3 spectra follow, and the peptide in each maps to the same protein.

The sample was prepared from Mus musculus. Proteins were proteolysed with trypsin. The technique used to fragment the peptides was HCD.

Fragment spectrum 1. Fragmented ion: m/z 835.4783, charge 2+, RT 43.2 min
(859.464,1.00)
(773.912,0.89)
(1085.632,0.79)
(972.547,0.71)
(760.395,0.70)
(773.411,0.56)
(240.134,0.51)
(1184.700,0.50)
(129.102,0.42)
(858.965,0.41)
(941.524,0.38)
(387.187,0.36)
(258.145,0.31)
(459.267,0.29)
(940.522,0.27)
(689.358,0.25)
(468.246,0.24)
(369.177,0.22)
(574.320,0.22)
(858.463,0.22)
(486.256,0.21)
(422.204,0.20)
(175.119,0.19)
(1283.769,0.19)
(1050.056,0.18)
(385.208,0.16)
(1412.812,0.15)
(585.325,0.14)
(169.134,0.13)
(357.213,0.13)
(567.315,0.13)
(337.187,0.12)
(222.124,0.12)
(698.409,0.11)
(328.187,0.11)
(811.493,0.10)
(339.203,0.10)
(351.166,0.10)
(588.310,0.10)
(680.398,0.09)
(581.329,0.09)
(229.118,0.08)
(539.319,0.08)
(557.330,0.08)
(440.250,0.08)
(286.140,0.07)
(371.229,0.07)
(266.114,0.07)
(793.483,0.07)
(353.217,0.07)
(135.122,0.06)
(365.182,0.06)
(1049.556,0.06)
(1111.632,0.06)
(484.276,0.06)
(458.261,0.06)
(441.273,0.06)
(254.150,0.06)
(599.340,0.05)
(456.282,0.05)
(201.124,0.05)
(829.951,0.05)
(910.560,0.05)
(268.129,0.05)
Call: EKEVVLLVATEGQVR
Reliability: 99%
Annotation:
y1: 175.119
y4: 459.267
y5: 588.310
y6: 689.358
y7: 760.395
y8: 859.464
y9: 972.547
y10: 1085.632
y11: 1184.700
y12: 1283.769
y13: 1412.812
b2: 258.145
b3: 387.187
b4: 486.256
b5: 585.325
b6: 698.409
b7: 811.493
b8: 910.560
b2-18: 240.134
b3-18: 369.177
b4-18: 468.246
b5-18: 567.315
b6-18: 680.398
b7-18: 793.483
a4: 458.261
a5: 557.330
int EV-28: 201.124
int EV: 229.118
int EVV: 328.187
int KEV-18: 339.203
int KEV: 357.213
int EVVL: 441.273
int KEVV: 456.282

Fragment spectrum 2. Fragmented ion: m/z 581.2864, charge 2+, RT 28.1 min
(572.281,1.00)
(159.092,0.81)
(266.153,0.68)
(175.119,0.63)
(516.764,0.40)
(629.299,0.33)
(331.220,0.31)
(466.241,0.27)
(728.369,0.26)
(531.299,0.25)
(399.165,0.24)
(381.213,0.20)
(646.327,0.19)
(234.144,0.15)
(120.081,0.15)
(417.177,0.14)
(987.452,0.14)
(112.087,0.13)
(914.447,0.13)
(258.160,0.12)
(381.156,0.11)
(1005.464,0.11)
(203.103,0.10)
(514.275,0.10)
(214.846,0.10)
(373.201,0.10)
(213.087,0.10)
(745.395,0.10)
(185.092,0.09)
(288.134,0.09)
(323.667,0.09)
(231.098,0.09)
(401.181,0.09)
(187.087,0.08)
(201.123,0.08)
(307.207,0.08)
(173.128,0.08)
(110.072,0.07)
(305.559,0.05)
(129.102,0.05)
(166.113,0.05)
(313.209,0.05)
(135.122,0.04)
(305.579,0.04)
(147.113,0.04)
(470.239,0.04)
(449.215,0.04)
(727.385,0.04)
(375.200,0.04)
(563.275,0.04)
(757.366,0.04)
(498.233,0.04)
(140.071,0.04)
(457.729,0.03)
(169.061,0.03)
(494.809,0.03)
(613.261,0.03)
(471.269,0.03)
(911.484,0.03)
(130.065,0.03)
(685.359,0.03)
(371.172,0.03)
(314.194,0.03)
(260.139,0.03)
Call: ETWVDAERR
Reliability: 99%
Annotation:
y1: 175.119
y2: 331.220
y4: 531.299
y4^2: 266.153
y5: 646.327
y5^2: 323.667
y6: 745.395
y6^2: 373.201
y7^2: 466.241
y8^2: 516.764
b2: 231.098
b3: 417.177
b8: 987.452
y2-18: 313.209
y2-17: 314.194
y4-17: 514.275
y5-17: 629.299
y6-18: 727.385
y6-17: 728.369
y7-17: 914.447
y7-17^2: 457.729
b2-18: 213.087
b3-18: 399.165
b4-18: 498.233
b5-18: 613.261
a2: 203.103
precursor-18^2: 572.281
int TW-28: 260.139
int TW: 288.134
int WVD: 401.181
immonium R-17: 112.087
immonium W: 159.092

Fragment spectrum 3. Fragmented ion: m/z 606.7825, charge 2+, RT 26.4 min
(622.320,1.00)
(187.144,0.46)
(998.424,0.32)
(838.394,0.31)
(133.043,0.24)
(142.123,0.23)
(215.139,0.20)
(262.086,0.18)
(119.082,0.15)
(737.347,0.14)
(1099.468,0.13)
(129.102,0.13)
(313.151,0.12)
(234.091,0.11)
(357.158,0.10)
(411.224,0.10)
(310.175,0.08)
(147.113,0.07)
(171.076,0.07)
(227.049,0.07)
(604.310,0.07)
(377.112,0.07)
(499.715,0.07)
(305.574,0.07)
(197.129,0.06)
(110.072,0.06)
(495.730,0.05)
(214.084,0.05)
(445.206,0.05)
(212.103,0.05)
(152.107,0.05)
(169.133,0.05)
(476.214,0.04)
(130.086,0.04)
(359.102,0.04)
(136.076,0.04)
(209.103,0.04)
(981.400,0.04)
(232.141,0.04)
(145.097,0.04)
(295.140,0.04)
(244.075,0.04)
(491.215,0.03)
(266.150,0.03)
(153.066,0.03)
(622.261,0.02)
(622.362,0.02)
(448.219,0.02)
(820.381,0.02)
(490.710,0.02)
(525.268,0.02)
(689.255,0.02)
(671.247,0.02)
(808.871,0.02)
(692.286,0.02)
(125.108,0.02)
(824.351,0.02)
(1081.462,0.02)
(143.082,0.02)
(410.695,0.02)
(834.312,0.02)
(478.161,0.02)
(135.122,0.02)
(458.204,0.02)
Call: ITC[Carbamidomethyl]TDPNTYK
Reliability: 99%
Annotation:
y1: 147.113
y2: 310.175
y3: 411.224
y4: 525.268
y5: 622.320
y6: 737.347
y7: 838.394
y8: 998.424
y8^2: 499.715
y9: 1099.468
b2: 215.139
b4: 476.214
y1-18: 129.102
y1-17: 130.086
y5-18: 604.310
y7-18: 820.381
y7-18^2: 410.695
y8-17: 981.400
y8-18^2: 490.710
y9-18: 1081.462
b2-18: 197.129
b3-18: 357.158
b4-18: 458.204
a2: 187.144
a4: 448.219
int PN: 212.103
int TC[Carbamidomethyl]-28: 234.091
int TC[Carbamidomethyl]-18: 244.075
int TC[Carbamidomethyl]: 262.086
int PNT-18: 295.140
int PNT: 313.151
int C[Carbamidomethyl]TD-18: 359.102
int C[Carbamidomethyl]TD: 377.112
int TC[Carbamidomethyl]TD: 478.161
immonium C(cam): 133.043
immonium Y: 136.076

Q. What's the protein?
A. Aggrecan core protein (Acan, Q61282).